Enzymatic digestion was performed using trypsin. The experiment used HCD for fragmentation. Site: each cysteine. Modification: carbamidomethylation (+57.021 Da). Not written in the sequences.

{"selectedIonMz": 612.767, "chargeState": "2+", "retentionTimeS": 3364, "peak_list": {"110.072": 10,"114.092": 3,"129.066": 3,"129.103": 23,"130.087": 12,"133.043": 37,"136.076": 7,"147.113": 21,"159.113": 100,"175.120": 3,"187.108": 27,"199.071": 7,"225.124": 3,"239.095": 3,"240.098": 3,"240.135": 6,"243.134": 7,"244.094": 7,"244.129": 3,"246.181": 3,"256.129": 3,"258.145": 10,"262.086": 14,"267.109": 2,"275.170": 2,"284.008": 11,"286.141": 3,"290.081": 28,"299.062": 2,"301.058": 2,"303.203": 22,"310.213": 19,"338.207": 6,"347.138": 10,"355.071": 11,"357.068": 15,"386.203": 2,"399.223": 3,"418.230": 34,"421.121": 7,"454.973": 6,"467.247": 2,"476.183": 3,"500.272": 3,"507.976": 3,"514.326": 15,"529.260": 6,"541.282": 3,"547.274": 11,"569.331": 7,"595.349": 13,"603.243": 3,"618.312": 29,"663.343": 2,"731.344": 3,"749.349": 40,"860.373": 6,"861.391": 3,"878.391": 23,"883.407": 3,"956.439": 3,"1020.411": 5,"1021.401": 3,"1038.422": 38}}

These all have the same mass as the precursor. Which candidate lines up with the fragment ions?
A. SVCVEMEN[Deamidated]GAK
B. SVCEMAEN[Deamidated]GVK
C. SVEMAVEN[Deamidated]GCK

Choice B, SVCEMAEN[Deamidated]GVK.

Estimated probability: 0.99
Assignments:
m/z 129.103: y1-H2O
m/z 130.087: y1-NH3
m/z 133.043: immonium C(cam)
m/z 147.113: y1
m/z 159.113: a2
m/z 187.108: b2
m/z 246.181: y2
m/z 262.086: int CE-CO
m/z 290.081: int CE
m/z 303.203: y3
m/z 347.138: b3
m/z 418.230: y4
m/z 421.121: int CEM
m/z 476.183: b4
m/z 529.260: y5-H2O
m/z 547.274: y5
m/z 618.312: y6
m/z 731.344: y7-H2O
m/z 749.349: y7
m/z 878.391: y8
m/z 1020.411: y9-H2O
m/z 1021.401: y9-NH3
m/z 1038.422: y9